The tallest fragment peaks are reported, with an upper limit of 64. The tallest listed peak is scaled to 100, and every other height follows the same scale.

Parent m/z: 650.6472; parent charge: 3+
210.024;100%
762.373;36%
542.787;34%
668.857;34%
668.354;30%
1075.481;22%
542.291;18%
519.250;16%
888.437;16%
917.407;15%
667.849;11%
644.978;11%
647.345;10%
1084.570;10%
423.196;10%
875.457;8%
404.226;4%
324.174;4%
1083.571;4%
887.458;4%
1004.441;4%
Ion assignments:
| m/z | ion |
|---|---|
| 404.226 | y3 +QTR |
| 519.250 | y4 +D |
| 647.345 | y5 +K |
| 324.174 | y5^2 |
| 762.373 | y6 +D |
| 875.457 | y7 +L |
| 917.407 | b9 |
| 1004.441 | b10 +S |
| 1075.481 | b11 +A |
| 644.978 | p-NH3^3 |
Best match: [-17.0265]-QGVYRGSGESALDKDQTR
Match confidence: 0.90
PTMs: cyclisation to pyroglutamate on the N-terminus
Molecular formula: C80H128N26O31
Monoisotopic mass: 1948.9239 Da
Precursor error: -2.1 ppm
Matched intensity: 33%
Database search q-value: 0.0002
Protein match: Outer-membrane porin E (oprE, Q88R99)
Organism: Pseudomonas putida
Neutral mass: 1948.920 Da
Residues the ladder does not order: Q1-E9, Q16-R18

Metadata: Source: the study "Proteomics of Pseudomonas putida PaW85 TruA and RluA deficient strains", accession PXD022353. The sample material stems from Pseudomonas putida KT2440. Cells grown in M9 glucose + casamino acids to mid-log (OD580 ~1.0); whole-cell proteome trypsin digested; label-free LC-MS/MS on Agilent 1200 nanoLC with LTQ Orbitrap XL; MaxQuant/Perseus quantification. Recorded for this sample: strain: PaW85 (KT2440 isogenic); material: whole cells; genotype: rluA deletion; medium: M9 glucose + casamino acids; time: mid-log phase. Proteins were subjected to digestion with trypsin. Measured on LTQ Orbitrap XL.